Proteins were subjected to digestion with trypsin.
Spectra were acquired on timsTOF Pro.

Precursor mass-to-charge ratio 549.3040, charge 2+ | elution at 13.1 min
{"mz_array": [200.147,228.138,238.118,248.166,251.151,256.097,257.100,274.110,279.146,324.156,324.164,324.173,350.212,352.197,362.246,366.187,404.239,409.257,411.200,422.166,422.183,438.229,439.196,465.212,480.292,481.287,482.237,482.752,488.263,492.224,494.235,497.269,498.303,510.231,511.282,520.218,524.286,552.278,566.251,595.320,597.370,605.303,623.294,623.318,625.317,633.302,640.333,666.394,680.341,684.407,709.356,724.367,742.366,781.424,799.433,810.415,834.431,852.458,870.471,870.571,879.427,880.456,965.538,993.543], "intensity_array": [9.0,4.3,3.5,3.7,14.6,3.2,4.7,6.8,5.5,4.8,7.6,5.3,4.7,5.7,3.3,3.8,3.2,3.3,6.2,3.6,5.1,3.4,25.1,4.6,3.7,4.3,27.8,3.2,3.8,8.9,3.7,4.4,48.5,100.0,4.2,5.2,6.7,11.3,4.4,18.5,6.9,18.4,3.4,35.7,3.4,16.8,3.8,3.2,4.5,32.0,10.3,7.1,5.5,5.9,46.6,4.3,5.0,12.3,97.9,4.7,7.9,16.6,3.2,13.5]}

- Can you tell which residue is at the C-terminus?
  Lysine, K.

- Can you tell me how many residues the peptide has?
  10 residues in total.

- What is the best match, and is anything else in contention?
  - NIADSVHITK [99%]

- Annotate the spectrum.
  228.138 [b2], 352.197 [internal HIT], 439.196 [internal DSVH], 480.292 [y4-H2O], 498.303 [y4], 597.370 [y5], 666.394 [y6-H2O], 684.407 [y6], 781.424 [y7-H2O], 799.433 [y7], 852.458 [y8-H2O], 870.471 [y8], 965.538 [y9-H2O]